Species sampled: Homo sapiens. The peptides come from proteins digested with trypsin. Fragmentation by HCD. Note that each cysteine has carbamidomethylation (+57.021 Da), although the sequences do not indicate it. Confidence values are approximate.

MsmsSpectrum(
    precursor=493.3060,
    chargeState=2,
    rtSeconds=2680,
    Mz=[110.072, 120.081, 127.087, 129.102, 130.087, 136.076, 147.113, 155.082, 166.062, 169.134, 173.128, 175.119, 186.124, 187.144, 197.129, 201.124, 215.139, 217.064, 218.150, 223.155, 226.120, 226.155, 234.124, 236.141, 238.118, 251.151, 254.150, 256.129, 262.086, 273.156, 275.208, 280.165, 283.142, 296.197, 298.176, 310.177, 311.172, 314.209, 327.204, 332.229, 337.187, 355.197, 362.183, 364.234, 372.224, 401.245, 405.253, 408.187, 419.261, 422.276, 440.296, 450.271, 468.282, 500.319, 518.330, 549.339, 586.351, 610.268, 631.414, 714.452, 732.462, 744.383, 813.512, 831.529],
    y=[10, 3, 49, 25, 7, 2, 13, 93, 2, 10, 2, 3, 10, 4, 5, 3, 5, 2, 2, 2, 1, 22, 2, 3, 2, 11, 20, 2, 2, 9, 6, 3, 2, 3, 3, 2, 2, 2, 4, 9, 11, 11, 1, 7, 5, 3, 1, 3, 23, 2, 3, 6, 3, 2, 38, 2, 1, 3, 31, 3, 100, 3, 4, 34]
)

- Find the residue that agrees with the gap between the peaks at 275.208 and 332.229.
  Subtraction gives 57.021, which matches the residue mass of glycine (G) (57.021).

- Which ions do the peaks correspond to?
  a2	127.087
y1-H2O	129.102
y1-NH3	130.087
y1	147.113
b2	155.082
PV-CO internal	169.134
VT-CO internal	173.128
GK internal	186.124
TI-CO internal	187.144
PV internal	197.129
VT internal	201.124
TI internal	215.139
a3	226.155
b3-H2O	236.141
b3	254.150
SGK internal	273.156
y2	275.208
PVT-H2O internal	280.165
VTI-H2O internal	296.197
PVT internal	298.176
VTI internal	314.209
a4	327.204
y3	332.229
b4-H2O	337.187
b4	355.197
VSGK internal	372.224
y4	419.261
b5-H2O	450.271
b5	468.282
y5-H2O	500.319
y5	518.330
b6-H2O	549.339
y6	631.414
y7-H2O	714.452
y7	732.462
y8-H2O	813.512
y8	831.529

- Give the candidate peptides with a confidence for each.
  GPVTIVSGKK - very high, 99%

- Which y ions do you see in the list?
  y1, y2, y3, y4, y5, y6, y7 and y8.